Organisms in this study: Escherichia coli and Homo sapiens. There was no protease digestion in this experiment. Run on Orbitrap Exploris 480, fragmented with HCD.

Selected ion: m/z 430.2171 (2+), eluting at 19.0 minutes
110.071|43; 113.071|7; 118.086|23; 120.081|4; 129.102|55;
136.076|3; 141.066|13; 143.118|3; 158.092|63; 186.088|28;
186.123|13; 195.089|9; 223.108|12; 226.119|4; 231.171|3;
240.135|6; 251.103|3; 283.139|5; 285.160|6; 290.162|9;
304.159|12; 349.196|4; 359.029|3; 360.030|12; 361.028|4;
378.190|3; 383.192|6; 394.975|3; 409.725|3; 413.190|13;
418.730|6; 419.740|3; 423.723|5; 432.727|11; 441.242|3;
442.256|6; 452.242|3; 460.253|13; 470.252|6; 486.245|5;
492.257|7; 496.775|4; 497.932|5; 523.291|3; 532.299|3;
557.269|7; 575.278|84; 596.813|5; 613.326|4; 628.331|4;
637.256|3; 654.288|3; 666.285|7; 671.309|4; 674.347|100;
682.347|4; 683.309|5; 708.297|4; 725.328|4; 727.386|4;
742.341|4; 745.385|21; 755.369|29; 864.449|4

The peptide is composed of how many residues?
8 amino acid residues.

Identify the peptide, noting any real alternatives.
NAVDRDAV (very strong, 99%)

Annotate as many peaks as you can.
y1 118.09, y4 460.25, y5 575.28, y6 674.35, y7 745.39, b2 186.09, b6 671.31, b7 742.34, y5-H2O 557.27, b6-NH3 654.29, b7-NH3 725.33, a2 158.09

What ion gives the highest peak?
The peak at m/z 674.347 is assigned to y6, which represents the last 6 residues (VDRDAV), charge 1+.